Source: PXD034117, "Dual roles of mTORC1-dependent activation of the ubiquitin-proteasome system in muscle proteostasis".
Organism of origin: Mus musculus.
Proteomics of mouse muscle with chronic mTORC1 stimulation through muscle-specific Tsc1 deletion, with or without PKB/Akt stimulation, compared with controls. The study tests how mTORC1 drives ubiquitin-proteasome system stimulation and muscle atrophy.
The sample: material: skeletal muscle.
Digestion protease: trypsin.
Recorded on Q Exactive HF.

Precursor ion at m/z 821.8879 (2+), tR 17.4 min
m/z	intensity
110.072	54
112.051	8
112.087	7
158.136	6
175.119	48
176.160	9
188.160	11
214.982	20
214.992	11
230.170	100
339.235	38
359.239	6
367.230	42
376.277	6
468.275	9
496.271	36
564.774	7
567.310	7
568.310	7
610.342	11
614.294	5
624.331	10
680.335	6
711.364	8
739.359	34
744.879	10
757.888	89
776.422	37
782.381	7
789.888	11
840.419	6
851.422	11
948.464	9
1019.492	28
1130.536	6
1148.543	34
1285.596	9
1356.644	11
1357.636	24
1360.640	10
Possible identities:
- (+229.16)-HEAGDM(+15.99)M(+15.99)GGHAIR [0.99]
PTMs: a TMT 6/10/11-plex tag on the N-terminus, oxidation on M6 and oxidation on M7 | Elemental formula: C63[13C]4H108N21[15N]O22S2 | Calculated mass: 1641.7555 Da | Taxon: Mus musculus | Measured neutral mass: 1641.761 Da | Order taken from the database: G8-H10, A11-I12
Fragment ions: 175.119 is y1, 359.239 is y3, 610.342 is y6, 367.230 is b1, 496.271 is b2, 567.310 is b3, 624.331 is b4, 739.359 is b5, 840.419 is y8-CH4SO, 339.235 is a1, 468.275 is a2, 711.364 is a5, 789.888 is prec-CH4SO++, 110.072 is imm(H), 112.087 is imm(R-NH3), 230.170 is whole tag